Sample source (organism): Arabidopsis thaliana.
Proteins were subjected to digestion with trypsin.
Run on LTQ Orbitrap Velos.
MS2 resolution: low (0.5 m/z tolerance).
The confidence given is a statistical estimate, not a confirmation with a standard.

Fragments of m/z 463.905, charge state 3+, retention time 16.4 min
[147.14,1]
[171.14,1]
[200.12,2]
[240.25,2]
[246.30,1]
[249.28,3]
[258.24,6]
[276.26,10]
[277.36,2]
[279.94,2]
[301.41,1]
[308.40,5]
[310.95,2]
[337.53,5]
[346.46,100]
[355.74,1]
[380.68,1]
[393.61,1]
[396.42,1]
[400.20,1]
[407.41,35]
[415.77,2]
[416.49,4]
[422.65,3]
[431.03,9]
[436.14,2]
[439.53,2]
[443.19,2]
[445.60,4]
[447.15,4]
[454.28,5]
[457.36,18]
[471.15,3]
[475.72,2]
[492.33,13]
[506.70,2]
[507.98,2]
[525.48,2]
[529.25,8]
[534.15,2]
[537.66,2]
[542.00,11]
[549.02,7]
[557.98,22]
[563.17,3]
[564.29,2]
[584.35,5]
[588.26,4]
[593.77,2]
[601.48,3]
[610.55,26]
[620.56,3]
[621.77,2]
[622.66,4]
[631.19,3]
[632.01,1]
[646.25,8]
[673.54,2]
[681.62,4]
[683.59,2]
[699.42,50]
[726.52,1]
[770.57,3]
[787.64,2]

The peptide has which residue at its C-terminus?
Lysine (K)

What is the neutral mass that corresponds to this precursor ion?
Neutral mass: 1388.693 Da; formula: (m/z − 1.00728) × 3.

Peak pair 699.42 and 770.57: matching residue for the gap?
For a gap of 71.15, the match is alanine (A), with residue mass 71.04.

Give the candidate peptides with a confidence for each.
- VAHYLDAKSEEK 99%

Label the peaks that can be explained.
y2-H2O: 258.24
y2: 276.26
b3: 308.40
y6^2: 346.46
y10^3: 407.41
y11^3: 431.03
y4: 492.33
y9^2: 542.00
b10^2: 557.98
b5: 584.35
y10^2: 610.55
y5: 620.56
b6: 699.42
b7: 770.57

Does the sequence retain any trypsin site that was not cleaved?
The sequence shows 1: after K8.

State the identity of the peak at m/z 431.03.
The ion y11^3 gives the peak at m/z 431.03; it corresponds to the last 11 residues (AHYLDAKSEEK), charge 3+.

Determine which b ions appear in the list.
b3, b5, b6, b7 and b10.